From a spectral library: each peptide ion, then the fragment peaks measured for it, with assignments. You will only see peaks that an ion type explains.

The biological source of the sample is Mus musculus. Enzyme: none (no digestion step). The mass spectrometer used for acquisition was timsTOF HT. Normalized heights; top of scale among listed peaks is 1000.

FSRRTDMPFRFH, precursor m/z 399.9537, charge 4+
303.143 45 y2
315.673 42 b5-H2O++
352.187 138 y5++
373.188 138 b6-H2O++
373.683 150 b6-NH3++
382.196 1000 b6++
402.866 41 y9+++
432.220 180 b10+++
447.720 188 b7++
459.248 63 y3
475.230 47 y7++
569.786 136 b9++
606.313 296 y4
639.311 85 b10-NH3++
686.337 41 y5-NH3
703.371 317 y5
746.357 93 b6-NH3
Confidence in the match: very strong, 99%

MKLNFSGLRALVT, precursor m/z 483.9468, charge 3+
308.667 43 b5-H2O++
373.229 71 b3
398.253 46 int GLRA
399.746 39 y8-H2O++
524.291 128 b9++
559.810 537 b10++
616.353 1000 b11++
665.886 240 b12++
729.464 178 y7
816.491 73 y8
1231.692 46 b11
Confidence in the match: very strong, 99%

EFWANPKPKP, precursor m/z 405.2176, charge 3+
226.153 1000 y2-H2O
249.125 308 a2
341.216 434 y3
376.221 99 y7++
451.305 118 y4-H2O
469.268 121 y8++
566.370 728 y5
680.410 143 y6
751.443 103 y7
Confidence in the match: very strong, 99%

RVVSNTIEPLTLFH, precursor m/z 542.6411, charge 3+
303.142 74 y2
320.180 82 b6-H2O++
355.244 106 b3
364.209 252 y6++
424.274 58 b4-H2O
442.279 67 b4
517.277 297 y4
556.319 355 b5
612.343 56 y5-H2O
629.368 64 a6
630.364 153 y5
639.358 194 b6-H2O
657.370 1000 b6
727.414 604 y6
742.458 108 a7
770.450 462 b7
838.445 169 y7-H2O
856.453 159 y7
881.486 56 b8-H2O
899.498 161 b8
Confidence in the match: very strong, 99%